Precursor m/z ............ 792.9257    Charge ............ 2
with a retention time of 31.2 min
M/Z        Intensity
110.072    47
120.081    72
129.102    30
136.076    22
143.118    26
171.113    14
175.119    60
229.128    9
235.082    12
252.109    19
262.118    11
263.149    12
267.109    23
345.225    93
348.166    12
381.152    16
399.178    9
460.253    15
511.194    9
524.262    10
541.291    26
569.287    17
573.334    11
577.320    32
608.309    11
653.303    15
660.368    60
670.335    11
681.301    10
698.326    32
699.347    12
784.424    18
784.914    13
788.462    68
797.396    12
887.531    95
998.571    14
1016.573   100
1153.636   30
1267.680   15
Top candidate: GLFNHEVKSLDVAR
Estimated probability: 99%
Other possibilities: none found
PTMs: none; Calculated monoisotopic mass: 1583.8420 Da; Bond coverage: 11 of 13; Measured neutral mass: 1583.837 Da
Peak identities: H immonium at 110.072 | F immonium at 120.081 | a2 at 143.118 | b2 at 171.113 | y1 at 175.119 | y2-NH3 at 229.128 | int NH at 252.109 | int FN at 262.118 | int HE at 267.109 | y3 at 345.225 | int NHE at 381.152 | int FNH at 399.178 | y4 at 460.253 | a5 at 541.291 | b5 at 569.287 | y5 at 573.334 | y10(2+) at 577.320 | y6 at 660.368 | a6 at 670.335 | b6-NH3 at 681.301 | b6 at 698.326 | parent-NH3(2+) at 784.424 | y7 at 788.462 | b7 at 797.396 | y8 at 887.531 | y9-H2O at 998.571 | y9 at 1016.573 | y10 at 1153.636 | y11 at 1267.680

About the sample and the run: The sample: run type: standard. Ion dissociation was performed by HCD. The sample consists of synthetic peptides.